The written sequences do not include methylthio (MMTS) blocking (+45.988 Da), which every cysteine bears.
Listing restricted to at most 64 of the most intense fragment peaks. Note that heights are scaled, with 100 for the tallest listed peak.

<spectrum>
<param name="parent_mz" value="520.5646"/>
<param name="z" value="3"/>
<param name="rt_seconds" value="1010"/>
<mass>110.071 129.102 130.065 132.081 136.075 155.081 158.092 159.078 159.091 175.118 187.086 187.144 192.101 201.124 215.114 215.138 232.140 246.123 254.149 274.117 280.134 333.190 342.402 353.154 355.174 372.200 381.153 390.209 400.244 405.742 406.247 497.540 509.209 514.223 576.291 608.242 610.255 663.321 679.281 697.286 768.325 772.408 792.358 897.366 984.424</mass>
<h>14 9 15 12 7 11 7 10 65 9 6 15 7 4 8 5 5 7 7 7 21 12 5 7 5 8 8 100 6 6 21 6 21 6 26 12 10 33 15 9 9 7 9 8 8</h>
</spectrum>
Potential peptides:
#1 DAGHQTSAESWGTGR (99%)
Modifications: none
Taxon: Diaphorina citri
Measured neutral mass: 1558.672 Da
Interpreted peaks: {"110.071": "imm. H", "158.092": "y1-NH3", "159.078": "a2", "159.091": "imm. W", "175.118": "y1", "215.114": "y2-NH3", "232.140": "y2", "246.123": "internal-SW-CO", "274.117": "internal-SW", "280.134": "y5-NH3++", "333.190": "y3", "353.154": "a4", "372.200": "y4-H2O", "381.153": "b4", "390.209": "y4", "509.209": "b5", "576.291": "y5", "610.255": "b6", "663.321": "y6", "679.281": "b7-H2O", "697.286": "b7", "768.325": "b8", "792.358": "y7", "897.366": "b9"}

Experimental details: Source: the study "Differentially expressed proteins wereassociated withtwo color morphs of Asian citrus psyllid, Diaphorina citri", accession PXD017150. This sample is of Diaphorina citri origin. The proteins were cleaved with trypsin. Mass spectrometer used: Q Exactive.